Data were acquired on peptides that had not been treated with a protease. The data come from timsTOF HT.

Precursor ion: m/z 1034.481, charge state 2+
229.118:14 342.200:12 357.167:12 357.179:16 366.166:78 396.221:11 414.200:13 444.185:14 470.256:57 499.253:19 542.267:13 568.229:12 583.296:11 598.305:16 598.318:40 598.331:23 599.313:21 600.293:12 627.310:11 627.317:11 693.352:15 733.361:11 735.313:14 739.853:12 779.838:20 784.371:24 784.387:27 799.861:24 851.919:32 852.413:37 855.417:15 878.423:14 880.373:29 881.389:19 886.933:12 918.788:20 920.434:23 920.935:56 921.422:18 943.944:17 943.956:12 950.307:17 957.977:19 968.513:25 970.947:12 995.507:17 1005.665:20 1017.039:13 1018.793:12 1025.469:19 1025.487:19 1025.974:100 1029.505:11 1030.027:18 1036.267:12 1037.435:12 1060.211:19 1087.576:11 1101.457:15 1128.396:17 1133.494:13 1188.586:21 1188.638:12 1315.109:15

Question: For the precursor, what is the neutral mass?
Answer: From (m/z − 1.00728) × 2 we get 2066.947 Da.

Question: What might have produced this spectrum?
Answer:
#1 LDIGAQGEALGYRQDDPSY - very high

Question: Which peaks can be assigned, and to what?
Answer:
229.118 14 b2
342.200 12 b3
357.167 12 ?
357.179 16 internal DIGA
366.166 78 y3
396.221 11 ?
414.200 13 ?
444.185 14 ?
470.256 57 b5
499.253 19 ?
542.267 13 ?
568.229 12 ?
583.296 11 ?
598.305 16 ?
598.318 40 b6
598.331 23 ?
599.313 21 ?
600.293 12 ?
627.310 11 ?
627.317 11 ?
693.352 15 ?
733.361 11 ?
735.313 14 ?
739.853 12 ?
779.838 20 ?
784.371 24 ?
784.387 27 b8
799.861 24 y14(2+)
851.919 32 b16(2+)
852.413 37 ?
855.417 15 b9
878.423 14 ?
880.373 29 y7
881.389 19 ?
886.933 12 ?
918.788 20 ?
920.434 23 y17(2+)
920.935 56 ?
921.422 18 ?
943.944 17 b18(2+)
943.956 12 ?
950.307 17 ?
957.977 19 ?
968.513 25 b10
970.947 12 ?
995.507 17 ?
1005.665 20 ?
1017.039 13 ?
1018.793 12 ?
1025.469 19 ?
1025.487 19 precursor-H2O(2+)
1025.974 100 precursor-NH3(2+)
1029.505 11 ?
1030.027 18 ?
1036.267 12 ?
1037.435 12 ?
1060.211 19 ?
1087.576 11 ?
1101.457 15 ?
1128.396 17 ?
1133.494 13 ?
1188.586 21 b12
1188.638 12 ?
1315.109 15 ?